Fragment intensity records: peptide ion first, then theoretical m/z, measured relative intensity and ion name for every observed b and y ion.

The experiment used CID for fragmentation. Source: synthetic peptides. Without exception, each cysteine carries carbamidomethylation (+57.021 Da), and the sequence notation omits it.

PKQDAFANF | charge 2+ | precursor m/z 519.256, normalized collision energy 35
    166.086 26 "y1+"
    226.155 11 "b2+"
    280.129 26 "y2+"
    351.166 17 "y3+"
    354.214 20 "b3+"
    379.695 9 "b7++"
    436.717 100 "b8++"
    469.241 20 "b4+"
    470.730 17 "y8++"
    498.235 57 "y4+"
    540.278 26 "b5+"
    569.272 3 "y5+"
    684.299 6 "y6+"
    687.346 46 "b6+"
    758.383 54 "b7+"
    812.357 9 "y7+"
    872.426 26 "b8+"
    940.452 3 "y8+"

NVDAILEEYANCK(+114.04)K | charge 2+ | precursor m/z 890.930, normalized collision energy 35
    329.146 11 "b3+"
    389.251 16 "y2+"
    400.183 30 "b4+"
    513.267 29 "b5+"
    513.737 8 "y7++"
    549.281 37 "y3+"
    578.259 3 "y8++"
    626.351 28 "b6+"
    634.801 8 "y9++"
    663.324 78 "y4+"
    691.343 5 "y10++"
    726.861 24 "y11++"
    734.361 70 "y5+"
    755.393 28 "b7+"
    784.375 36 "y12++"
    817.878 20 "b13++"
    833.909 100 "y13++"
    897.425 27 "y6+"
    1026.467 70 "y7+"
    1047.499 29 "b9+"
    1118.536 29 "b10+"
    1155.510 81 "y8+"
    1232.579 11 "b11+"
    1268.594 98 "y9+"
    1381.678 18 "y10+"
    1392.610 7 "b12+"
    1452.715 4 "y11+"
    1567.742 6 "y12+"
    1634.748 11 "b13+"

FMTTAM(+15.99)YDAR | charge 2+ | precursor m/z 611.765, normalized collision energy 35
    175.119 2 "y1+"
    246.156 18 "y2+"
    279.116 15 "b2+"
    361.183 6 "y3+"
    371.663 3 "y6++"
    380.164 10 "b3+"
    422.187 2 "y7++"
    472.711 29 "y8++"
    481.212 5 "b4+"
    524.246 15 "y4+"
    538.231 8 "y9++"
    552.249 7 "b5+"
    671.282 24 "y5+"
    699.284 7 "b6+"
    742.319 23 "y6+"
    843.367 34 "y7+"
    862.347 4 "b7+"
    944.414 100 "y8+"
    977.374 22 "b8+"
    1048.411 7 "b9+"
    1075.455 3 "y9+"

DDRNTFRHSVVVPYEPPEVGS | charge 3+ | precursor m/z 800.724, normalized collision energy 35
    585.288 27 "y6+"
    614.794 1 "b10++"
    664.329 8 "b11++"
    714.330 83 "y7+"
    748.375 4 "y14++"
    749.321 1 "b6+"
    762.389 3 "b13++"
    843.921 8 "b14++"
    899.960 3 "y16++"
    908.442 100 "b15++"
    956.969 4 "b16++"
    974.447 17 "y9+"
    1070.016 25 "b18++"
    1073.515 2 "y10+"
    1119.551 7 "b19++"

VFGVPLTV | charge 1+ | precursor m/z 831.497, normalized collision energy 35
    304.166 2 "b3+"
    403.234 3 "b4+"
    429.271 100 "y4+"
    500.287 1 "b5+"
    528.339 2 "y5+"
    585.361 7 "y6+"
    613.371 12 "b6+"
    714.419 17 "b7+"
    732.429 1 "y7+"

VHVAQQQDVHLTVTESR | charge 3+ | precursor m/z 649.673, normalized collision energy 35
    237.135 20 "b2+"
    262.151 7 "y2+"
    336.203 14 "b3+"
    407.240 3 "b4+"
    471.754 6 "y8++"
    492.241 6 "y4+"
    503.259 2 "b9++"
    521.288 17 "y9++"
    535.299 3 "b5+"
    571.789 11 "b10++"
    578.801 3 "y10++"
    591.310 6 "y5+"
    628.331 12 "b11++"
    642.831 2 "y11++"
    663.357 2 "b6+"
    678.855 2 "b12++"
    692.357 17 "y6+"
    706.860 3 "y12++"
    728.389 2 "b13++"
    770.889 5 "y13++"
    791.416 1 "b7+"
    805.441 11 "y7+"
    806.408 59 "y14++"
    843.434 9 "b15++"
    855.942 100 "y15++"
    886.950 1 "b16++"
    906.443 15 "b8+"
    924.472 1 "y16++"
    942.500 5 "y8+"
    1005.511 5 "b9+"
    1041.569 2 "y9+"
    1156.596 1 "y10+"

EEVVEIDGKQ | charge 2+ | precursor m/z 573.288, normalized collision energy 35
    259.092 13 "b2+"
    275.171 3 "y2+"
    332.193 21 "y3+"
    345.177 3 "y6++"
    358.161 13 "b3+"
    394.711 8 "y7++"
    444.245 15 "y8++"
    447.220 82 "y4+"
    457.229 17 "b4+"
    500.253 23 "b9++"
    508.767 14 "y9++"
    560.304 86 "y5+"
    586.272 7 "b5+"
    689.346 100 "y6+"
    699.356 17 "b6+"
    788.415 46 "y7+"
    814.383 13 "b7+"
    871.404 3 "b8+"
    887.483 20 "y8+"
    999.499 37 "b9+"

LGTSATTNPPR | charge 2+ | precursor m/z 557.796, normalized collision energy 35
    175.119 2 "y1+"
    272.172 10 "y2+"
    369.224 100 "y3+"
    430.230 10 "b5+"
    472.743 14 "y9++"
    483.267 21 "y4+"
    501.254 5 "y10++"
    531.277 12 "b6+"
    584.315 26 "y5+"
    632.325 2 "b7+"
    685.363 62 "y6+"
    746.368 21 "b8+"
    756.400 24 "y7+"
    843.421 17 "b9+"